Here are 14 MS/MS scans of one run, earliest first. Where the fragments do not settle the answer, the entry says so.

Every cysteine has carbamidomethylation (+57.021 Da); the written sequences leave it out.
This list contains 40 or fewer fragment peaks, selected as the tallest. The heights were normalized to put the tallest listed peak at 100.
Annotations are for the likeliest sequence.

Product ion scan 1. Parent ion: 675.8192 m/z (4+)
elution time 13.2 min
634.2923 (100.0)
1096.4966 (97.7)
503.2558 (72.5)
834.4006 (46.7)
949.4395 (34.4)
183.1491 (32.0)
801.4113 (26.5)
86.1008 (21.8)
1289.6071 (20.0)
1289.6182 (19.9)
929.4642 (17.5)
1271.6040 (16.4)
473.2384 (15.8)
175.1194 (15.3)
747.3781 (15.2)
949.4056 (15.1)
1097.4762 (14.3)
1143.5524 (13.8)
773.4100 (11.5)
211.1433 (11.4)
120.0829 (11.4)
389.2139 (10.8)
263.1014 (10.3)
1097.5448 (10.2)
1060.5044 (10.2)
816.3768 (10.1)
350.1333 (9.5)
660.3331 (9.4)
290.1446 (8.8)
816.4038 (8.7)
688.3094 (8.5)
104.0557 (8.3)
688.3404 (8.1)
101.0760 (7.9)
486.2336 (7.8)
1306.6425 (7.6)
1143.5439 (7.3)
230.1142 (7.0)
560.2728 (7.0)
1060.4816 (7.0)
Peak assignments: none made
Candidates: no confident match

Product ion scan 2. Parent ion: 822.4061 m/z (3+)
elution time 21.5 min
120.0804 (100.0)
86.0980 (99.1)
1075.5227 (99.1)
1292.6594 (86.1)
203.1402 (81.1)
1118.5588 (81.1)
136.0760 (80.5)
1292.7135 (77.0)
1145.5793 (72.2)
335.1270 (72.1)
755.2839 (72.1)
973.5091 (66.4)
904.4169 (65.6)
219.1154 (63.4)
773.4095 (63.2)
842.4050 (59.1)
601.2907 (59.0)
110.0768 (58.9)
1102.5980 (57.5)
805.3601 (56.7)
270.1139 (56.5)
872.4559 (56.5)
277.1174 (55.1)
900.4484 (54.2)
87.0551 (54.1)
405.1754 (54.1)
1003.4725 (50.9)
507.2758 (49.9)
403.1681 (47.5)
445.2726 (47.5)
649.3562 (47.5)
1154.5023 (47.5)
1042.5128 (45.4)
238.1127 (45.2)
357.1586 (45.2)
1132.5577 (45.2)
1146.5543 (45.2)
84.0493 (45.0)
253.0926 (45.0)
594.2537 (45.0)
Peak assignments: none made
Candidates: unknown

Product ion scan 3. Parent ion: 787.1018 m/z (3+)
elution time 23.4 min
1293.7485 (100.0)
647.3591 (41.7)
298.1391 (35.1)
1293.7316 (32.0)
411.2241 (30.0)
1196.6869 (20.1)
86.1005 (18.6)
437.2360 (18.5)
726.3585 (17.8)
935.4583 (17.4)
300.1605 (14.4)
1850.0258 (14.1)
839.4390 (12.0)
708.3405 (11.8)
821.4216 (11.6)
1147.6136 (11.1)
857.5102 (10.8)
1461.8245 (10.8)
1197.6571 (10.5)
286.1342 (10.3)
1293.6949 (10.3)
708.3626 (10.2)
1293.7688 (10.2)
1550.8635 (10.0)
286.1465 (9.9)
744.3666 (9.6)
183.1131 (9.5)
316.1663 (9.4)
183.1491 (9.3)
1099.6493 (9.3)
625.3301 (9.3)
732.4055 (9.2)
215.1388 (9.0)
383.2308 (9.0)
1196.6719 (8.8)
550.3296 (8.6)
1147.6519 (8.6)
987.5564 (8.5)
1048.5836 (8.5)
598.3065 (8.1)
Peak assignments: [(857.5102, "y7"), (1099.6493, "y9"), (550.3296, "y9++"), (1196.6869, "y10"), (1293.7485, "y11"), (726.3585, "b6-NH3"), (839.4390, "b7-NH3"), (1048.5836, "b9-H2O")]
Candidates:
1. (+42.01)-NIMQITIPIPPLEIQQEIVK (confidence 45%)

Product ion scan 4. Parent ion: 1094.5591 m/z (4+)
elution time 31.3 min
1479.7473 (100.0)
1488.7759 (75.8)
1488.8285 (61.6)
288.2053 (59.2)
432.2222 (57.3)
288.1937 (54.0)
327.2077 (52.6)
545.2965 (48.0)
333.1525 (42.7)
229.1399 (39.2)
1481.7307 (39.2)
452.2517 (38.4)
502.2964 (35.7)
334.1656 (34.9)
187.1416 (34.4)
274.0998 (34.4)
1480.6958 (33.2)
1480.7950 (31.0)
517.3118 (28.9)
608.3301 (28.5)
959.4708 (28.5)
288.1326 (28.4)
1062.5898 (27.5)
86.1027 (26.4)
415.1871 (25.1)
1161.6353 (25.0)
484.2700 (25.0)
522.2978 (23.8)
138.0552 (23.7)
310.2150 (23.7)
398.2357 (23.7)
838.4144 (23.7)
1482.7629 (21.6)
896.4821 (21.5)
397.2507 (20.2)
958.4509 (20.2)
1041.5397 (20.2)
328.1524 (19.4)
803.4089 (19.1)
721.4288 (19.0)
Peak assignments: none made
Candidates: no confident match

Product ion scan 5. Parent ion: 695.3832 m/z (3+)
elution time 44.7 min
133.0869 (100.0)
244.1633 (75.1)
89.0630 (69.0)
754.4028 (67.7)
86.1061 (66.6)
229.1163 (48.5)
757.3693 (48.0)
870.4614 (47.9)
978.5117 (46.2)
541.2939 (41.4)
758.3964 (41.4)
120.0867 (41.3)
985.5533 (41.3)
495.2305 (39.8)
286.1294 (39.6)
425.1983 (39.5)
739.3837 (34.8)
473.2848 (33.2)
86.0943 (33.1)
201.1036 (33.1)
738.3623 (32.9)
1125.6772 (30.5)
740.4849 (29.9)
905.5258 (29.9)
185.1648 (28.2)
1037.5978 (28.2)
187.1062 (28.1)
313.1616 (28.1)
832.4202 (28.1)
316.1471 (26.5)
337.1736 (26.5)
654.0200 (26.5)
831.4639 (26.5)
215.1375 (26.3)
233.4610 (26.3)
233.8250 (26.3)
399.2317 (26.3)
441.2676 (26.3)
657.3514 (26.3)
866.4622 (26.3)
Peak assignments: none made
Candidates: no peptide assigned

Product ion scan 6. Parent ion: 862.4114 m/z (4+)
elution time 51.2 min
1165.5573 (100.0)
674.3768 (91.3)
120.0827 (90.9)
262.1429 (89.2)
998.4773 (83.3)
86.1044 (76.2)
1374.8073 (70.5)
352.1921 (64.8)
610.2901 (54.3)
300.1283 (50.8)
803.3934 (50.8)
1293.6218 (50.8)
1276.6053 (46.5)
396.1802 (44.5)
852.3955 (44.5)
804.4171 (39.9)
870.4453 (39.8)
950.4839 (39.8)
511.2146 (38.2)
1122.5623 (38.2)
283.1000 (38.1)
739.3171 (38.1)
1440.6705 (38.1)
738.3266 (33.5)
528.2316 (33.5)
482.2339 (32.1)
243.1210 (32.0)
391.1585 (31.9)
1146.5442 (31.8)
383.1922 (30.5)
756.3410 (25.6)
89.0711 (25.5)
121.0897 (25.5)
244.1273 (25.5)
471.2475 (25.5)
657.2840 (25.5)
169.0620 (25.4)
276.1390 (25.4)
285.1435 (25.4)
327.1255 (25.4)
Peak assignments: none made
Candidates: none found

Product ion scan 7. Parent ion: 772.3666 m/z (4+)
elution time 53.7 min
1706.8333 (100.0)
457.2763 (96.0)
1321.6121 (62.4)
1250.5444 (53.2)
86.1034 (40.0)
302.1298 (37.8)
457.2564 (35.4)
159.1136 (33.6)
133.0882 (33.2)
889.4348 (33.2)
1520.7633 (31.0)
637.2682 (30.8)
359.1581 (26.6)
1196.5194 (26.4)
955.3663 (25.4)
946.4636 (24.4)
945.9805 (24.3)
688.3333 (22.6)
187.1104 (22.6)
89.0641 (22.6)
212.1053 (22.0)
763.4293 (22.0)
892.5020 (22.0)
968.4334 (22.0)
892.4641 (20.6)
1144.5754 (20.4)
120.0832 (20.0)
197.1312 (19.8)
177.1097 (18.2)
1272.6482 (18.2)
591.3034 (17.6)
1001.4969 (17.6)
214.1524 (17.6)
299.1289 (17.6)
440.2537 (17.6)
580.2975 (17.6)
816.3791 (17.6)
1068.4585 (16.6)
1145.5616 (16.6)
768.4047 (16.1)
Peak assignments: none made
Candidates: no peptide assigned

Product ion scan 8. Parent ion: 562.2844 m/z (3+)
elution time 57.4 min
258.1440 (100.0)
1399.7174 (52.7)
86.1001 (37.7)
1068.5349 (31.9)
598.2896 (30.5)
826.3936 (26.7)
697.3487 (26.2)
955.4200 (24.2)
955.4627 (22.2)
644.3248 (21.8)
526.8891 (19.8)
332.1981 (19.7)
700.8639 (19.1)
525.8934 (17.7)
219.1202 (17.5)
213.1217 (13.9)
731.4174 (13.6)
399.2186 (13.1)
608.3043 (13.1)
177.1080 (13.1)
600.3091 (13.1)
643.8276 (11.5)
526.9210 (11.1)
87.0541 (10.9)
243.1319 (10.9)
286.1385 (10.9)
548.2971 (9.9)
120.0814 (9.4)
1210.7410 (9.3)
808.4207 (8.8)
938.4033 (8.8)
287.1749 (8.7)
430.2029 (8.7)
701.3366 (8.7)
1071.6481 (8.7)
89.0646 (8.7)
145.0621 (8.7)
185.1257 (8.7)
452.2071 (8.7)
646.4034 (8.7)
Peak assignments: none made
Candidates: not identified

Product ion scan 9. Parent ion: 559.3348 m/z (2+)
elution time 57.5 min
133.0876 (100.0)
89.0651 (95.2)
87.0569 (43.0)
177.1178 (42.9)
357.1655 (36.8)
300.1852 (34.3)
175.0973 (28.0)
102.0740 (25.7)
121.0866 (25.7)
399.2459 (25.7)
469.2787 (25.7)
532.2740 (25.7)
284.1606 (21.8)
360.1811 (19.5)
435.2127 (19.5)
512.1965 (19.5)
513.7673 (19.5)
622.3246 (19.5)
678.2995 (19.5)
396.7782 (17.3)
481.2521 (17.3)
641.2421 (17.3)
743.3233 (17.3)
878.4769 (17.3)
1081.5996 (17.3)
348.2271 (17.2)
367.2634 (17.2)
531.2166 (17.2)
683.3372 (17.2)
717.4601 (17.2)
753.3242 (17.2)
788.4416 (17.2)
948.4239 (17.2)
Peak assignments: none made
Candidates: no reliable match

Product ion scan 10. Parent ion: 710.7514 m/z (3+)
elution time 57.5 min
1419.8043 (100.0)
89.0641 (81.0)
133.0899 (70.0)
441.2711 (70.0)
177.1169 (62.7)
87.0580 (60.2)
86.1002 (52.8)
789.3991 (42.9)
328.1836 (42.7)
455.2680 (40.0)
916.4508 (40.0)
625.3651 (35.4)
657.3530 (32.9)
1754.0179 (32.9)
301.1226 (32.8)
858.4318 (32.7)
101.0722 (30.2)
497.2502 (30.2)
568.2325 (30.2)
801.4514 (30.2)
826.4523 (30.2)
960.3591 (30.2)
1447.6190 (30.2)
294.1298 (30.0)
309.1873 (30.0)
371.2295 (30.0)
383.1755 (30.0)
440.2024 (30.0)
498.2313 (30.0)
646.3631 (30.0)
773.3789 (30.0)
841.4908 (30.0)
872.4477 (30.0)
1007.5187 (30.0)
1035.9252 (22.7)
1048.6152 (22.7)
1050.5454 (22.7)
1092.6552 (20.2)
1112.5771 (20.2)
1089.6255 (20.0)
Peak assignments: none made
Candidates:
1. GVLFISMGIILICLALLGAR (confidence 30%)

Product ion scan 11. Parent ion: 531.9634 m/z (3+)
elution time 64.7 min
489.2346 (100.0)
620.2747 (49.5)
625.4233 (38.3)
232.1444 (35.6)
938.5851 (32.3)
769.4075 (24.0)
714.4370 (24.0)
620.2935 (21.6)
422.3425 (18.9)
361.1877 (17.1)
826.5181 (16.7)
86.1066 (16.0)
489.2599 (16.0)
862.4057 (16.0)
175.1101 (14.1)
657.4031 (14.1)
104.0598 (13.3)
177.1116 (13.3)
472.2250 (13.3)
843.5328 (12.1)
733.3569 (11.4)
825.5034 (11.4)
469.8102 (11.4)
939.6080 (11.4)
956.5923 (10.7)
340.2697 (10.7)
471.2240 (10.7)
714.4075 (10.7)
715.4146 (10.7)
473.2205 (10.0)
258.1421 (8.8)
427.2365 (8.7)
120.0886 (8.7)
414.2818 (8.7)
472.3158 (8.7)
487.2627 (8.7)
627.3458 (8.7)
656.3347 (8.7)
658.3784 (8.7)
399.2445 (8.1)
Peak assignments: none made
Candidates: none found

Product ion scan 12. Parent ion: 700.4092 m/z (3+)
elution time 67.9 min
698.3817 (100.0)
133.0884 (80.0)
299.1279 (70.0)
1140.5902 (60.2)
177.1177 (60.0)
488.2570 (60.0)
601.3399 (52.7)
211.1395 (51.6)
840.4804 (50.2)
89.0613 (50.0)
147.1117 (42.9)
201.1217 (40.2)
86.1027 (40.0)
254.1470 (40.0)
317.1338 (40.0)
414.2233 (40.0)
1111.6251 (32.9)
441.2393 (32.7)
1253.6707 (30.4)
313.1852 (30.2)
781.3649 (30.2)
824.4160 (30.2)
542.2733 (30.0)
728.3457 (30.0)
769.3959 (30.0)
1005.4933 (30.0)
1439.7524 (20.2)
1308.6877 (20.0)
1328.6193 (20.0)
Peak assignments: none made
Candidates: no reliable match

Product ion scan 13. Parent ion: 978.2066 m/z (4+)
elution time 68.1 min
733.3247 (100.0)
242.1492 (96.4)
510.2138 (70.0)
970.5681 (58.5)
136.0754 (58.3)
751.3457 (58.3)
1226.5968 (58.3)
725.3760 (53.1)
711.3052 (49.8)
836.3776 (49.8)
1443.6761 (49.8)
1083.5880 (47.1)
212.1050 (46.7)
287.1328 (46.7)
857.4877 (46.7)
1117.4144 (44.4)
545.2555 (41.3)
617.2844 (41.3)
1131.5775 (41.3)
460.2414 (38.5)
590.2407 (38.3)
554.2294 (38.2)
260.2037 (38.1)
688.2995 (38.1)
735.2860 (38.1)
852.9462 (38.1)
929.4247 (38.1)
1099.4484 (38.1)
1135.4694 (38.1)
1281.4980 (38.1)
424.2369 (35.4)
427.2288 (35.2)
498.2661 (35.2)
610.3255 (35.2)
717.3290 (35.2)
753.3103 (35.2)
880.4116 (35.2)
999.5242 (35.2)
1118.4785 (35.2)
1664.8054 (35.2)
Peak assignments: none made
Candidates: no peptide assigned

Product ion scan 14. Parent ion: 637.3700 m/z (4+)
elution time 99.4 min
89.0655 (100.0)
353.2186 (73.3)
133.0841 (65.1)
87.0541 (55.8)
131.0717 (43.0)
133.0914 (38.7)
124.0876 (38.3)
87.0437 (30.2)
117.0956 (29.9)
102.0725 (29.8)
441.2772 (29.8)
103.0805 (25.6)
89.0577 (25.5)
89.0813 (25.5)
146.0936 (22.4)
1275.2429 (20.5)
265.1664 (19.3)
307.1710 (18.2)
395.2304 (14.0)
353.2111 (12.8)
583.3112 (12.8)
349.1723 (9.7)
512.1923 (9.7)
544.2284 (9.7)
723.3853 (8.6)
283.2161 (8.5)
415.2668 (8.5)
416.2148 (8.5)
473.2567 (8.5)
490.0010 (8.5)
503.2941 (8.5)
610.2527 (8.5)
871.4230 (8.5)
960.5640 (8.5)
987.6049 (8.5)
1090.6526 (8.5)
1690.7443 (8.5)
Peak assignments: none made
Candidates: unassigned

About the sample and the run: Proteins were digested with trypsin.